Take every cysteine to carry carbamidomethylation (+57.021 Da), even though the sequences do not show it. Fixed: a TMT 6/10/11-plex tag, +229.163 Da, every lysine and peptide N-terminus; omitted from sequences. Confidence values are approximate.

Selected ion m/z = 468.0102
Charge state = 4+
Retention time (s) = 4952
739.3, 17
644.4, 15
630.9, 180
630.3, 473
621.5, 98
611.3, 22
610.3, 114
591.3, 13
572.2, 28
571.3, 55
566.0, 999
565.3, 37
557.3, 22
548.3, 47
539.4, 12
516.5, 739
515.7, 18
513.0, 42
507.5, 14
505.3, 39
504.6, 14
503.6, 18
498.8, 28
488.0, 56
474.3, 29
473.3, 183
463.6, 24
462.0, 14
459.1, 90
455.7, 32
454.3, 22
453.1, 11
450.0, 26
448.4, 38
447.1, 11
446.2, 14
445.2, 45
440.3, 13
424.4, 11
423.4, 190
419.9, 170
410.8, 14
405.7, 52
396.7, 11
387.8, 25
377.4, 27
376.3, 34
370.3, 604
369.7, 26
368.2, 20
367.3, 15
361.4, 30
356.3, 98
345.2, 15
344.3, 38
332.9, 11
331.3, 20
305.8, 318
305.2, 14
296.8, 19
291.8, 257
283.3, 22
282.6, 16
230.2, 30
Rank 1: NEHEVGEAIREK
Match confidence: firm, 99%
Molecular formula: C74[13C]8H135N21[15N]2O26
Monoisotopic mass: 1868.0158 Da
Mass error: -2.2 ppm
Matched intensity: 74%
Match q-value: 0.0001
Protein match: Aldo-keto reductase family 1 member D1 (Akr1d1, P31210)
Protein positions: 59-70
Organism: Rattus norvegicus
Order not shown by the fragments: I9-R10
Ions assigned:
ion	m/z
b3^2+	305.8
b1	344.3
b4^2+	370.3
y1	376.3
y4^2+	387.8
b5^2+	419.9
y5^2+	423.4
a2	445.2
b6^2+	448.4
b2	473.3
b2 isotope	474.3
y6^2+	488.0
y2	505.3
y7^2+	516.5
b8^2+	548.3
y8^2+	566.0
b3	610.3
b3 isotope	611.3
y9-18^2+	621.5
y9^2+	630.3

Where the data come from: The biological material was derived from Rattus norvegicus. Sample details: strain: Han Wistar (RjHan:WI); time: 12 weeks on diet; diet: CDAA and CSAA animals mixed in one TMT plex. The peptides result from digestion with trypsin. Instrument: Orbitrap Fusion Lumos; fragmentation: CID. Fragments were measured at unit resolution, so match them within 0.5 m/z.